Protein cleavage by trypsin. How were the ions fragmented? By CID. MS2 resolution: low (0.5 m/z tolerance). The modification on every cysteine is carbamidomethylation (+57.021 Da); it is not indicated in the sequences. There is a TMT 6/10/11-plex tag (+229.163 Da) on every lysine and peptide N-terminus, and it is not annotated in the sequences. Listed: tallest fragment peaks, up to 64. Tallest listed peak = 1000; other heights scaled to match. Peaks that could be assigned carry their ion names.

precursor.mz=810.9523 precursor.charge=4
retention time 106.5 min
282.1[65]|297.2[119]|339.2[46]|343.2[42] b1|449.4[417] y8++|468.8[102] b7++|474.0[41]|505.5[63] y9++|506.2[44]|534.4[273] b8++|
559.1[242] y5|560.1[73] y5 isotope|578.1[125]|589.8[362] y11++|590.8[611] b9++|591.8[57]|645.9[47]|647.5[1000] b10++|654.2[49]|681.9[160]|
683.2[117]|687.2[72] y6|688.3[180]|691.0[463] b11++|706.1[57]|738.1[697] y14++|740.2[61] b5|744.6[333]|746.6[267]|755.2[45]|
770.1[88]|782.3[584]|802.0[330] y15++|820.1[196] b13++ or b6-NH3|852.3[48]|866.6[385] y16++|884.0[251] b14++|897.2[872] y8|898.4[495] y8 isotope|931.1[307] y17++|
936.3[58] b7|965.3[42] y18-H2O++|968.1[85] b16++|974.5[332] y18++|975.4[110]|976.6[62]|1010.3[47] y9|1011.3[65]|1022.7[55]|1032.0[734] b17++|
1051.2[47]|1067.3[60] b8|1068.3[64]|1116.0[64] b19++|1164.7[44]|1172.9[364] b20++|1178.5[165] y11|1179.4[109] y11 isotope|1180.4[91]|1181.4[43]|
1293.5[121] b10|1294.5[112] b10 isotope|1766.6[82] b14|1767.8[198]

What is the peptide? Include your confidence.
IINLGPVMLISEEQPAQPALPIQPEGTR (confident, 99%)

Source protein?
Type 2 phosphatidylinositol 4,5-bisphosphate 4-phosphatase (Pip4p2, Q9CZX7), residues 124 to 151.